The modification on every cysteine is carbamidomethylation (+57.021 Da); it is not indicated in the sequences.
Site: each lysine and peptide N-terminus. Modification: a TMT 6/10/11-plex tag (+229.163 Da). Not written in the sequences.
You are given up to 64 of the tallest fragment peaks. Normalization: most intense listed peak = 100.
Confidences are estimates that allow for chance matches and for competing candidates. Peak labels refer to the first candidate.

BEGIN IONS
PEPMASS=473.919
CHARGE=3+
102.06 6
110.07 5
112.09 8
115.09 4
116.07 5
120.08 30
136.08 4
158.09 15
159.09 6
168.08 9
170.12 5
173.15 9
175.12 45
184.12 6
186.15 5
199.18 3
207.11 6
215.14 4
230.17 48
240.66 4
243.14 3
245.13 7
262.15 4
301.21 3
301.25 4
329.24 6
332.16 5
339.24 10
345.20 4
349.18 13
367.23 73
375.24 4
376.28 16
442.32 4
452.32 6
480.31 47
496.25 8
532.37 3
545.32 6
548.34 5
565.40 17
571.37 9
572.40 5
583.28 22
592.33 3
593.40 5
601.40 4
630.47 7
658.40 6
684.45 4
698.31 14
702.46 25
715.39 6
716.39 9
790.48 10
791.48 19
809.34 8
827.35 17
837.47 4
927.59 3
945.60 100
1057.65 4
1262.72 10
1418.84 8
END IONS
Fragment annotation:
y1 +R 175.12
y2 +S 262.15
y3 +S 349.18
y4 +F 496.25
y5 +S 583.28
y6 +D 698.31
y7 +E 827.35
b1 +H 367.23
b1²⁺ 184.12
b2 +L 480.31
b2²⁺ 240.66
b3 +I 593.40
b5 +ED 837.47
y1-NH3 158.09
y2-NH3 245.13
y3-NH3 332.16
y7-H2O 809.34
a1 339.24
a2 452.32
a3 565.40
internal IE-CO 215.14
internal IE 243.14
imm. E 102.06
imm. H 110.07
imm. R-NH3 112.09
imm. F 120.08
cleaved tag 230.17
Likeliest peptide: HLIEDSFSSR (confident)
Mods: only the fixed ones
Elemental formula: C59[13C]4H99N16[15N]O20
Monoisotopic mass: 1418.7357 Da
Explained intensity: 56%
Backbone bonds with an ion: 9 of 9
From protein: Sulfur oxidation c-type cytochrome SoxX (soxX, Q0K5U8)
Taxon: Cupriavidus necator
Order not fixed by the main ion series: none

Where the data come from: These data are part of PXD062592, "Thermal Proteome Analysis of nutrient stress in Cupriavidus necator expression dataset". Organism of origin: Cupriavidus necator H16. Sample conditions: strain: H16; material: cells. The protease used was trypsin. Acquisition was done on Q Exactive. The peak lists were processed by MaxQuant, which moves fragments of known charge to their 1+ m/z.